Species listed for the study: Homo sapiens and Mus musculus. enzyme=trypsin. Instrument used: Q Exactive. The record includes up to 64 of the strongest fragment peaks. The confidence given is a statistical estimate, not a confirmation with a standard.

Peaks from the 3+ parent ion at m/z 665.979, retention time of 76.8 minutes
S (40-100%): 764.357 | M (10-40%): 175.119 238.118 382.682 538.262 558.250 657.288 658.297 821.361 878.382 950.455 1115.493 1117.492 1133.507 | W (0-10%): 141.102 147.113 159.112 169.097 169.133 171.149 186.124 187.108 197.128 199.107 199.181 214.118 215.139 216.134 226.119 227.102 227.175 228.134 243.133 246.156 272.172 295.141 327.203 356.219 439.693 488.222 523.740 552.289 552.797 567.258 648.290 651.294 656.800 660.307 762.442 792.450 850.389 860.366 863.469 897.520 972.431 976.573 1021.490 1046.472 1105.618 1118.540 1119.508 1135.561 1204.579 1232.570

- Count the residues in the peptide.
  It has 18 residues.

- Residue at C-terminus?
  R (arginine).

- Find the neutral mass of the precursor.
  The value is 1994.915 Da, the product of (m/z − 1.00728) and 3.

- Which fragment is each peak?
  int. PA-28 141.10, int. SV-28 159.11, int. PA 169.10, int. VP-28 169.13, y1 175.12, int. SV 187.11, int. VP 197.13, int. PE-28 199.11, int. GPA 226.12, int. PE 227.10, y2 246.16, y6(2+) 382.68, b8(2+) 439.69, b9(2+) 488.22, b10(2+) 523.74, y4 538.26, b11-18(2+) 558.25, b11(2+) 567.26, b13-17(2+) 656.80, b6 658.30, parent-17(3+) 660.31, y6 764.36, b7 821.36, a8 850.39, b8-18 860.37, b8 878.38, y8 950.46, y9 1021.49, b10 1046.47, b11-18 1115.49, y10 1118.54, b11 1133.51, a12 1204.58, b12 1232.57

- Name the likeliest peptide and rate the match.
  RPMSGEYGPASVPEYEAR
Reliability: almost certain

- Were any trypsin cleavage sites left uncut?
  None were missed.

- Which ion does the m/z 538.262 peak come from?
  The m/z 538.262 peak is y4, meaning the last 4 residues (YEAR), charge 1+.

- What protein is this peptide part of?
  Soluble lamin-associated protein of 75 kDa (FAM169A, Q9Y6X4, Homo sapiens), residues 275 to 292.

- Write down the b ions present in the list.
  b6, b7, b8, b9, b10, b11 and b12.